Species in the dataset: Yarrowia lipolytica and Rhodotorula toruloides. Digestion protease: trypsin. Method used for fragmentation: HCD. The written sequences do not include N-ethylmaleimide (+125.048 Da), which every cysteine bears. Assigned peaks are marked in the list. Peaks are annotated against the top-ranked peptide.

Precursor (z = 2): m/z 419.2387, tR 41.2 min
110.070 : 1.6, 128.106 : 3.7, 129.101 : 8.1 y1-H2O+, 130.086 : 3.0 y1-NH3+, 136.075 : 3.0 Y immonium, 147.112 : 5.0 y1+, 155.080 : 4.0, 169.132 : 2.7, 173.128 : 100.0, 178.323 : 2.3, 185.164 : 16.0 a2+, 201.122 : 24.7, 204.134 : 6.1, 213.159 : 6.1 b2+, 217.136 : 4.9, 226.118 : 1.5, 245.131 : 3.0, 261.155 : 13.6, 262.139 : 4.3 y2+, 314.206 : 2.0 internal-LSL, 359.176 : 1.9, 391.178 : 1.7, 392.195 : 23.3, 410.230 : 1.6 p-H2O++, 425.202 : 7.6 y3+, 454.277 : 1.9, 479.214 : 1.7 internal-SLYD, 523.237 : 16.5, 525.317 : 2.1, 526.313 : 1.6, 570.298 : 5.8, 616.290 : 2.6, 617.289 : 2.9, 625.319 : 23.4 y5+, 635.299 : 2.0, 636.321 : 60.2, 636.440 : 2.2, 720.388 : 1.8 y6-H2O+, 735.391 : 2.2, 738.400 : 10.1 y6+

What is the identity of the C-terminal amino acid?
Lysine (K).

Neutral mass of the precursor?
836.463 Da, obtained as 2 × (m/z − 1.00728).

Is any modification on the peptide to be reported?
No, none to report.

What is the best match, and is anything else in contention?
1. VLSLYDK (99%)

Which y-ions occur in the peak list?
y1, y2, y3, y5 and y6.

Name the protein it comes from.
ADP/ATP translocase (Rt10032_c19g6129, A0A511KP11, Rhodotorula toruloides), residues 291 to 297 (shared; other genes: 2).

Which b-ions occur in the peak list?
b2.

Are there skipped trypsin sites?
None present.